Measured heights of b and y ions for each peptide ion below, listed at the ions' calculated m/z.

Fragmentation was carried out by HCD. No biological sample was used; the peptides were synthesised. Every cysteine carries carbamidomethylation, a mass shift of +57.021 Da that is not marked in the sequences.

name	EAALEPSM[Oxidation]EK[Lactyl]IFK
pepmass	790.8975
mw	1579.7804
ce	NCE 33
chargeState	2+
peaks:
	147.11: 37 (y1)
	201.09: 41 (b2)
	272.12: 74 (b3)
	294.18: 15 (y2)
	385.21: 15 (b4)
	407.27: 6 (y3)
	485.75: 3 (y7(2+))
	514.25: 6 (b5)
	534.28: 25 (y8(2+))
	607.38: 9 (y4)
	698.34: 4 (b7)
	736.42: 6 (y5)
	883.46: 4 (y6)
	970.49: 8 (y7)
	1067.54: 100 (y8)
	1196.59: 24 (y9)

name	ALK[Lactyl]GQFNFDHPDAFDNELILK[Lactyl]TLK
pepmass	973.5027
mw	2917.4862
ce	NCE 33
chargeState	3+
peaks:
	147.11: 99 (y1)
	185.13: 54 (b2)
	260.20: 38 (y2)
	361.24: 76 (y3)
	385.24: 100 (b3)
	442.27: 15 (b4)
	561.36: 74 (y4)
	570.32: 12 (b5)
	674.44: 59 (y5)
	717.39: 18 (b6)
	787.53: 35 (y6)
	844.96: 9 (y14(2+))
	900.61: 34 (y7)
	913.49: 30 (y15(2+))
	1044.54: 15 (y17(2+))
	1101.56: 16 (y18(2+))
	1143.70: 20 (y9)
	1175.09: 17 (y19(2+))
	1230.59: 17 (b10)
	1239.12: 17 (y20(2+))
	1258.73: 42 (y10)
	1267.63: 60 (y21(2+))
	1476.83: 19 (y12)
	1688.91: 60 (y14)

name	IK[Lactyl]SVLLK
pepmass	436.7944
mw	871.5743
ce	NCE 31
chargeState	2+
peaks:
	147.11: 100 (y1)
	260.20: 36 (y2)
	307.20: 1 (b5(2+))
	314.21: 6 (b2)
	373.28: 21 (y3)
	401.24: 38 (b3)
	472.35: 35 (y4)
	500.31: 56 (b4)
	613.39: 47 (b5)
	726.48: 6 (b6)
	759.50: 1 (y6)

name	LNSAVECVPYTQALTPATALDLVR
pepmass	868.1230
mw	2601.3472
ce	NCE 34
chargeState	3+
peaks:
	175.12: 10 (y1)
	228.13: 10 (b2)
	274.19: 2 (y2)
	315.17: 7 (b3)
	386.20: 6 (b4)
	387.27: 11 (y3)
	478.28: 9 (y9(2+))
	485.27: 5 (b5)
	502.30: 2 (y4)
	528.81: 3 (y10(2+))
	614.31: 2 (b6)
	615.38: 4 (y5)
	686.42: 4 (y6)
	774.35: 3 (b7)
	787.47: 13 (y7)
	858.50: 11 (y8)
	873.41: 9 (b8)
	955.56: 100 (y9)
	1056.60: 33 (y10)
	1133.53: 2 (b10)
	1169.69: 13 (y11)
	1240.73: 9 (y12)

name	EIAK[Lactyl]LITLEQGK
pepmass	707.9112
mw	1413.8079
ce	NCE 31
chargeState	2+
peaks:
	147.11: 43 (y1)
	204.13: 23 (y2)
	243.13: 77 (b2)
	332.19: 37 (y3)
	338.19: 5 (y6(2+))
	421.26: 5 (b7(2+))
	461.24: 34 (y4)
	514.29: 56 (b4)
	551.33: 4 (y9(2+))
	574.32: 16 (y5)
	627.37: 18 (b5)
	675.37: 100 (y6)
	740.46: 2 (b6)
	788.45: 88 (y7)
	841.50: 4 (b7)
	901.54: 97 (y8)
	1083.63: 2 (b9)
	1101.65: 40 (y9)
	1172.69: 32 (y10)
	1268.71: 3 (b11)

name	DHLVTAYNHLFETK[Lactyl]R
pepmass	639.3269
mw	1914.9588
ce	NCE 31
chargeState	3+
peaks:
	127.05: 4 (b2(2+))
	175.12: 53 (y1)
	253.09: 100 (b2)
	319.17: 13 (b6(2+))
	366.18: 54 (b3)
	465.25: 10 (b4)
	476.28: 15 (y3)
	501.77: 13 (y7(2+))
	526.25: 18 (b9(2+))
	558.79: 8 (y8(2+))
	605.33: 17 (y4)
	656.33: 10 (b11(2+))
	675.84: 28 (y10(2+))
	726.37: 27 (y11(2+))
	752.39: 71 (y5)
	775.90: 34 (y12(2+))
	800.39: 9 (b7)
	832.44: 43 (y13(2+))
	865.48: 42 (y6)
	900.97: 3 (y14(2+))
	914.44: 13 (b8)
	1002.54: 13 (y7)
	1051.50: 7 (b9)
	1116.58: 12 (y8)
	1279.64: 2 (y9)
	1451.73: 3 (y11)

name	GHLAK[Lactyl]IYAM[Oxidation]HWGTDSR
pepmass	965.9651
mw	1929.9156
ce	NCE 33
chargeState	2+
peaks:
	175.12: 12 (y1)
	195.09: 100 (b2)
	262.15: 60 (y2)
	308.17: 80 (b3)
	379.21: 39 (b4)
	535.25: 20 (y5)
	579.32: 56 (b5)
	692.41: 23 (b6)
	721.33: 20 (y6)
	855.47: 5 (b7)
	858.39: 24 (y7)
	926.51: 9 (b8)
	1005.42: 6 (y8)
	1073.54: 6 (b9)
	1076.46: 12 (y9)
	1239.52: 17 (y10)
	1352.61: 13 (y11)
	1552.72: 6 (y12)
	1623.76: 7 (y13)

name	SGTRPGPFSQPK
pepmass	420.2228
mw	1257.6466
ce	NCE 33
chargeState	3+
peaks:
	145.06: 12 (b2)
	147.11: 23 (y1)
	244.17: 100 (y2)
	250.13: 1 (b5(2+))
	278.65: 3 (b6(2+))
	327.17: 8 (b7(2+))
	352.19: 8 (y6(2+))
	372.22: 5 (y3)
	400.71: 1 (b8(2+))
	402.21: 13 (b4)
	429.23: 1 (y8(2+))
	459.26: 19 (y4)
	499.26: 2 (b5)
	507.28: 3 (y9(2+))
	556.28: 49 (b6)
	557.80: 18 (y10(2+))
	586.31: 30 (y11(2+))
	606.32: 20 (y5)
	703.38: 6 (y6)
	760.40: 6 (y7)
	800.40: 9 (b8)
	857.45: 11 (y8)

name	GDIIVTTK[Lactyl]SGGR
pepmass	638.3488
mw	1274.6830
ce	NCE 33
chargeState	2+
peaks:
	175.12: 48 (y1)
	232.14: 3 (y2)
	286.14: 57 (b3)
	289.16: 14 (y3)
	376.19: 12 (y4)
	399.22: 20 (b4)
	498.29: 4 (b5)
	576.31: 8 (y5)
	677.36: 24 (y6)
	778.41: 92 (y7)
	877.47: 100 (y8)
	990.56: 28 (y9)

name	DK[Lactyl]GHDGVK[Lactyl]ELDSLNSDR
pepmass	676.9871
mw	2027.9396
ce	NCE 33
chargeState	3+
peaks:
	175.12: 45 (y1)
	316.15: 11 (b2)
	377.18: 14 (y3)
	491.22: 51 (y4)
	510.23: 7 (b4)
	555.76: 10 (b9(2+))
	604.30: 24 (y5)
	612.30: 5 (b10(2+))
	625.26: 11 (b5)
	682.28: 18 (b6)
	691.34: 78 (y6)
	781.35: 78 (b7)
	806.36: 100 (y7)
	919.45: 45 (y8)
	981.46: 32 (b8)
	1048.49: 36 (y9)
	1110.51: 49 (b9)

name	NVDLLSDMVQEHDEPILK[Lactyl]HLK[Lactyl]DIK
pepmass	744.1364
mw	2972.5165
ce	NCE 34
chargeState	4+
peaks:
	147.11: 41 (y1)
	214.12: 100 (b2)
	260.20: 100 (y2)
	329.15: 91 (b3)
	413.25: 6 (y6(2+))
	442.23: 22 (b4)
	513.30: 3 (y7(2+))
	555.31: 4 (b5)
	569.85: 4 (y8(2+))
	575.34: 32 (y4)
	674.91: 19 (y10(2+))
	688.42: 35 (y5)
	739.72: 8 (y17(3+))
	796.95: 4 (y12(2+))
	800.40: 3 (b20(3+))
	807.08: 18 (y19(3+))
	825.48: 64 (y6)
	844.77: 13 (y20(3+))
	865.48: 30 (y13(2+))
	905.45: 6 (b22(3+))
	930.00: 11 (y14(2+))
	994.03: 12 (y15(2+))
	1025.60: 38 (y7)
	1043.56: 20 (y16(2+))
	1109.08: 18 (y17(2+))
	1138.68: 35 (y8)
	1166.60: 21 (y18(2+))
	1210.11: 60 (y19(2+))
	1251.77: 5 (y9)
	1266.65: 18 (y20(2+))
	1348.82: 41 (y10)
	1477.86: 12 (y11)
	1592.89: 11 (y12)
	1729.95: 7 (y13)

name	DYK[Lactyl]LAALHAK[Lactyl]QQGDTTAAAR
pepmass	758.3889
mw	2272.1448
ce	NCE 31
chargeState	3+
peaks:
	175.12: 25 (y1)
	246.16: 7 (y2)
	279.10: 16 (b2)
	317.19: 10 (y3)
	353.18: 1 (y7(2+))
	388.23: 13 (y4)
	424.23: 1 (b7(2+))
	445.72: 1 (y9(2+))
	479.21: 100 (b3)
	489.28: 10 (y5)
	590.33: 27 (y6)
	592.30: 6 (b4)
	609.81: 1 (y11(2+))
	628.34: 2 (b10(2+))
	645.33: 1 (y12(2+))
	663.33: 6 (b5)
	705.35: 21 (y7)
	713.86: 36 (y13(2+))
	734.37: 1 (b6)
	762.37: 28 (y8)
	770.40: 19 (y14(2+))
	784.91: 1 (b13(2+))
	805.92: 25 (y15(2+))
	841.43: 73 (y16(2+))
	842.42: 44 (b14(2+))
	847.46: 2 (b7)
	890.43: 23 (y9)
	892.94: 1 (b15(2+))
	897.98: 75 (y17(2+))
	943.47: 1 (b16(2+))
	984.51: 2 (b8)
	998.03: 40 (y18(2+))
	1018.49: 21 (y10)
	1050.02: 1 (b19(2+))
	1055.55: 1 (b9)
	1079.57: 1 (y19(2+))
	1218.61: 18 (y11)
	1255.67: 5 (b10)
	1289.64: 32 (y12)
	1383.73: 1 (b11)
	1426.70: 9 (y13)
	1539.79: 1 (y14)
	1610.82: 1 (y15)

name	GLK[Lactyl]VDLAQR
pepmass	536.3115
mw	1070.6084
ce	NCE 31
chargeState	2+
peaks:
	171.11: 20 (b2)
	175.12: 19 (y1)
	303.18: 2 (y2)
	371.23: 63 (b3)
	374.21: 23 (y3)
	451.26: 16 (y7(2+))
	470.30: 3 (b4)
	487.30: 31 (y4)
	507.80: 1 (y8(2+))
	602.33: 100 (y5)
	698.41: 1 (b6)
	701.39: 99 (y6)
	901.51: 41 (y7)

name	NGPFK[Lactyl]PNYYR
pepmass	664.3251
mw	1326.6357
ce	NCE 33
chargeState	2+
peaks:
	172.07: 2 (b2)
	175.12: 4 (y1)
	269.12: 5 (b3)
	338.18: 3 (y2)
	356.67: 1 (y5(2+))
	416.19: 1 (b4)
	456.73: 3 (y6(2+))
	501.25: 2 (y3)
	578.79: 9 (y8(2+))
	607.30: 1 (y9(2+))
	615.29: 3 (y4)
	616.31: 1 (b5)
	712.34: 100 (y5)
	912.46: 20 (y6)
	1059.53: 12 (y7)
	1156.58: 7 (y8)
	1213.60: 1 (y9)